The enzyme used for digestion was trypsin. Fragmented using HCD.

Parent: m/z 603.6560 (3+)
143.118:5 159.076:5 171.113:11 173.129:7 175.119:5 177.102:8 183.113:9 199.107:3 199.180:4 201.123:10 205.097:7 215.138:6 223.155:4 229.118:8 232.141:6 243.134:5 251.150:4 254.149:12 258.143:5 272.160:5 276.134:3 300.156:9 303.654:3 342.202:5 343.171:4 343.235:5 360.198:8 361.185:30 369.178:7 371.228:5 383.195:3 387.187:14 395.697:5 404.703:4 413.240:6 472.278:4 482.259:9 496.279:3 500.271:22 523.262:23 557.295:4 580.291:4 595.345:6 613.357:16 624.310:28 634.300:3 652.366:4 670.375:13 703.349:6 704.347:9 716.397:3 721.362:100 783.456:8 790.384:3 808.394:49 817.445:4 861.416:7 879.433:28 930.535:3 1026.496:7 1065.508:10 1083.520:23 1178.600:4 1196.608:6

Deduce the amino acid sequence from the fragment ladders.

Since the precursor at m/z 603.6560 has charge 3+, its neutral mass is 1807.946 Da.

y ions: C-terminus first, starting mass water plus a proton (19.018):
y1 175.119: +156.101 = R
y2 232.141: +57.022 = G
y3 360.198: +128.057 = Q
y4 523.262: +163.064 = Y
y5 624.310: +101.048 = T
y6 721.362: +97.052 = P
y7 808.394: +87.032 = S
y8 879.433: +71.039 = A
y9 1026.496: +147.063 = F
y10 1083.520: +57.024 = G
y11 1196.608: +113.088 = L/I
From the last y ion to the intact peptide (MH+): 612.35 = a gap, left open

We read the b series from the N-terminus, starting from a proton (1.007):
b2 201.123: +200.116 = maybe L/I + S, or T + V; order not shown
b3 272.160: +71.037 = A
b4 371.228: +99.068 = V
b5 500.271: +129.043 = E
b6 613.357: +113.086 = L/I
b8 783.456: +170.099 = maybe A + V, or G + L/I; order not shown
b9 930.535: +147.079 = F

What the steps support is <200.116>AVELLGFASPTYQGR; they leave the rest open. L = Leu or Ile.

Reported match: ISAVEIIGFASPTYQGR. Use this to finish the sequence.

200.116 = IS (calculated 200.116)
Whole peptide: calculated 1807.947 Da, measured 1807.946.

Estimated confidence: 99%
Annotation: [(175.12, "y1"), (232.14, "y2"), (360.20, "y3"), (523.26, "y4"), (624.31, "y5"), (721.36, "y6"), (361.19, "y6^2"), (808.39, "y7"), (404.70, "y7^2"), (879.43, "y8"), (1026.50, "y9"), (1083.52, "y10"), (1196.61, "y11"), (201.12, "b2"), (272.16, "b3"), (371.23, "b4"), (500.27, "b5"), (613.36, "b6"), (783.46, "b8"), (930.54, "b9"), (343.17, "y3-17"), (303.65, "y5-18^2"), (703.35, "y6-18"), (790.38, "y7-18"), (395.70, "y7-18^2"), (861.42, "y8-18"), (1065.51, "y10-18"), (1178.60, "y11-18"), (183.11, "b2-18"), (254.15, "b3-18"), (482.26, "b5-18"), (595.35, "b6-18"), (173.13, "a2"), (343.24, "a4"), (472.28, "a5"), (143.12, "internal AV-28"), (159.08, "internal SA"), (171.11, "internal AV"), (177.10, "internal GF-28"), (199.11, "internal PT"), (205.10, "internal GF"), (215.14, "internal EI-28"), (229.12, "internal VE"), (243.13, "internal EI"), (258.14, "internal SAV"), (276.13, "internal GFA"), (300.16, "internal AVE"), (342.20, "internal VEI"), (387.19, "internal SAVE"), (413.24, "internal AVEI")]